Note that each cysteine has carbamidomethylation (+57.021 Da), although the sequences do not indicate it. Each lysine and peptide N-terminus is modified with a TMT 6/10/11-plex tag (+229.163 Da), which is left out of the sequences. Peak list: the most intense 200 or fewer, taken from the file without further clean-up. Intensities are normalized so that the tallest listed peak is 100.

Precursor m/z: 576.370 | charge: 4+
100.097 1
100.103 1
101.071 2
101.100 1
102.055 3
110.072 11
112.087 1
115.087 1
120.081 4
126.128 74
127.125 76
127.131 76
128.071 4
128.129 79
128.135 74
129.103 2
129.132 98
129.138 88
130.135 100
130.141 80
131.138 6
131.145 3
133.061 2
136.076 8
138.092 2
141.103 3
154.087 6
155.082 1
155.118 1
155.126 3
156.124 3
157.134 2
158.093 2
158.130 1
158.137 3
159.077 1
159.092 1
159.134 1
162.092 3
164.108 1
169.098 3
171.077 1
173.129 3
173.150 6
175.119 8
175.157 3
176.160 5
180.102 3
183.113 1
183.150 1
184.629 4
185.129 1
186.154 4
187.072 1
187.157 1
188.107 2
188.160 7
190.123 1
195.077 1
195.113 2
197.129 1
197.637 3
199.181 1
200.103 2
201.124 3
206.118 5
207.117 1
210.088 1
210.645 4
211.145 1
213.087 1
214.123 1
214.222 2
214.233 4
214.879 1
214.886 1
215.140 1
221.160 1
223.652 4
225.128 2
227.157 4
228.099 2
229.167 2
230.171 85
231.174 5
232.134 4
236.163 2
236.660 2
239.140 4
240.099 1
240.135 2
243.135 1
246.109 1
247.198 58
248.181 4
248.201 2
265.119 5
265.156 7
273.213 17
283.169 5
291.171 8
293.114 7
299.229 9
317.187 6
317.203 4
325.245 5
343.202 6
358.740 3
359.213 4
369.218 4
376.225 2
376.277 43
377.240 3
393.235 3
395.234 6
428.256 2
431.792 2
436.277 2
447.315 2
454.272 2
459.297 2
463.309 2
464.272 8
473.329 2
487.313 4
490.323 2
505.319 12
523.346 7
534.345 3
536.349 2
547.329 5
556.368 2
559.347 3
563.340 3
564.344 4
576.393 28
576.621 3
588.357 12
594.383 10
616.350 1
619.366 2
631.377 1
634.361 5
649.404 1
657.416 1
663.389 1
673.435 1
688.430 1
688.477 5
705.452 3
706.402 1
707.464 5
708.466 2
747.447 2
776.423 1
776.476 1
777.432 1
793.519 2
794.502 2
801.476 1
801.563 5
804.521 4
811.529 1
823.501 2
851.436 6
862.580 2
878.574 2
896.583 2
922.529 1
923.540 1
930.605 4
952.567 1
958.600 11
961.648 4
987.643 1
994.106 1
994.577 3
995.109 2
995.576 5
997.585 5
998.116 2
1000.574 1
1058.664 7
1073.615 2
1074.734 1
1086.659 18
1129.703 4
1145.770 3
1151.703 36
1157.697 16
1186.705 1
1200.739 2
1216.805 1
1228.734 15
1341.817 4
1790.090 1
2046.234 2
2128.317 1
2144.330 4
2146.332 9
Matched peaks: imm. Q (101.071), imm. E (102.055), tag reporter (126.128), tag reporter (127.125), tag reporter (127.131), tag reporter (128.129), tag reporter (128.135), tag reporter (129.132), tag reporter (129.138), tag reporter (130.135), tag reporter (130.141), tag reporter (131.138), tag reporter (131.145), intact tag (230.171), intact tag+i (231.174), b2(2+) (358.740), b1 (359.213), y1 (376.277), y3(2+) (431.792), y2-H2O (487.313), y2 (505.319), a2 (688.477), a3 (801.563), y3 (862.580), a4 (930.605), b4 (958.600), y4 (961.648), a5 (1058.664), y5 (1074.734), b5 (1086.659), a6 (1129.703), y6 (1145.770), b6 (1157.697), a7 (1200.739), y7 (1216.805), b7 (1228.734), b8 (1341.817)
Assignment: EKLEQAAIVKEK
Confidence: 0.99
Monoisotopic mass: 2301.4443 Da | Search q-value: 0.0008 | Precursor neutral mass: 2301.451 Da

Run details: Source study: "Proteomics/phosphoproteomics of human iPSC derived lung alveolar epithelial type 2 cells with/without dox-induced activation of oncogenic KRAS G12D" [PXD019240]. The biological material was derived from Homo sapiens. Sample details: strain: iPSC line with NKX2-1 GFP and SFTPC tdTomato reporters; material: iPSC-derived alveolar epithelial type 2 cells; genotype: doxycycline-inducible KRAS G12D in AAVS1; extract: whole proteome; tmt mix: doxycycline vs vehicle. The peptides result from digestion with trypsin. The measurements were made on Q Exactive HF-X. Where isotope peaks gave a fragment's charge, it was converted to its singly charged m/z.